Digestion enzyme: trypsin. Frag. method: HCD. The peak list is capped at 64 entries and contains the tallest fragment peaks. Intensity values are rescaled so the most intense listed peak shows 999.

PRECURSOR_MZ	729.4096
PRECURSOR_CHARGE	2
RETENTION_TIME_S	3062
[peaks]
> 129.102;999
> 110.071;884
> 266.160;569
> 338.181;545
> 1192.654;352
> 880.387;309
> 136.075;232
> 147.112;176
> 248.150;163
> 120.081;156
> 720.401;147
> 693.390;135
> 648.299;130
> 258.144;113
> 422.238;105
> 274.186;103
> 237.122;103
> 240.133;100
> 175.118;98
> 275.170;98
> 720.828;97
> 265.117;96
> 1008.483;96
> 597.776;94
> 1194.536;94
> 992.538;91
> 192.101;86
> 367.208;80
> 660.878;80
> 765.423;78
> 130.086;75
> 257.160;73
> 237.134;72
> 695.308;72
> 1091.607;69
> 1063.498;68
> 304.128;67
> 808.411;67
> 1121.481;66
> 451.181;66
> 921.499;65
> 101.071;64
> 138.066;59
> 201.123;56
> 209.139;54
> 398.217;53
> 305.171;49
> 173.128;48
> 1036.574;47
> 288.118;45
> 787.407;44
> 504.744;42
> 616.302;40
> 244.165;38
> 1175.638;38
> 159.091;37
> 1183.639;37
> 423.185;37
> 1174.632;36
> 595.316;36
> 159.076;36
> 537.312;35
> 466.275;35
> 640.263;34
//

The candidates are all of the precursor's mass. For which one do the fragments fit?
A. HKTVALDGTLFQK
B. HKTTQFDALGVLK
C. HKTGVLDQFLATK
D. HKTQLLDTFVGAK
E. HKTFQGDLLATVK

A, peptide HKTVALDGTLFQK.

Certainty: very strong, 99%
Matched peaks: {"101.071": "Q immonium", "110.071": "H immonium", "120.081": "F immonium", "129.102": "y1-H2O", "130.086": "y1-NH3", "147.112": "y1", "159.076": "internal GT", "173.128": "internal TV-CO", "201.123": "internal TV", "248.150": "b2-H2O", "257.160": "y2-H2O", "258.144": "y2-NH3", "266.160": "b2", "275.170": "y2", "367.208": "b3", "422.238": "y3", "466.275": "b4", "537.312": "b5", "660.878": "y12++", "693.390": "y6", "720.401": "parent-H2O++", "765.423": "b7", "808.411": "y7", "921.499": "y8", "992.538": "y9", "1036.574": "b10", "1091.607": "y10", "1174.632": "y11-H2O", "1175.638": "y11-H2O isotope", "1183.639": "b11", "1192.654": "y11"}